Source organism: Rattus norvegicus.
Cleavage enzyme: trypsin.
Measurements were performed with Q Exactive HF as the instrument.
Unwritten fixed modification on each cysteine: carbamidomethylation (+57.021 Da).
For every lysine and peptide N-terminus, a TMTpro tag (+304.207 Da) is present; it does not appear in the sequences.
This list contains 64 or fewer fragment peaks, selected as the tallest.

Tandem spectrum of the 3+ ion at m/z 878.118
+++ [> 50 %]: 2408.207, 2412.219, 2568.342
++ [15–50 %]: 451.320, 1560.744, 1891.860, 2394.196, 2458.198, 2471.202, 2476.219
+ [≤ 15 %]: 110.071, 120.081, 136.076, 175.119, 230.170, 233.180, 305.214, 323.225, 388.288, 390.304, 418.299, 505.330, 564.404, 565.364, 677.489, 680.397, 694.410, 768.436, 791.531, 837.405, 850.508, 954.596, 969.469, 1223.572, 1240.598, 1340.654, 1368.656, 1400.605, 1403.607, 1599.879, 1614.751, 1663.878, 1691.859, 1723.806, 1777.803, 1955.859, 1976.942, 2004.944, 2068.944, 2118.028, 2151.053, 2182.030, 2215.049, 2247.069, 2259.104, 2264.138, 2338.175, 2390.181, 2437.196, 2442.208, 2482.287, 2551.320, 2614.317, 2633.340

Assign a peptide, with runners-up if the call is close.
LFECDRDQM[Oxidation]YYNLLK (prob. 99%)

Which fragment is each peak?
- 120.08: imm F
- 136.08: imm Y
- 305.21: cleaved tag
- 390.30: a1
- 418.30: b1
- 451.32: y1
- 564.40: y2
- 565.36: b2
- 677.49: y3
- 694.41: b3
- 791.53: y4
- 954.60: y5
- 969.47: b5
- 1223.57: b7-NH3
- 1240.60: b7
- 1340.65: a8
- 1368.66: b8
- 1599.88: y10-CH4SO
- 1614.75: b10-CH4SO
- 1663.88: y10
- 1891.86: b12-CH4SO
- 1955.86: b12
- 2004.94: b13-CH4SO
- 2068.94: b13
- 2118.03: b14-CH4SO
- 2151.05: y14-CH4SO
- 2182.03: b14
- 2215.05: y14

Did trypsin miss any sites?
The sequence shows 1: after R6.

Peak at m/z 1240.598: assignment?
You are looking at b7 at m/z 1240.598, which corresponds to the first 7 residues (LFECDRD), charge 1+.

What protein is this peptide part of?
Leucine-rich PPR motif-containing protein, mitochondrial (Lrpprc, Q5SGE0), residues 948 to 962.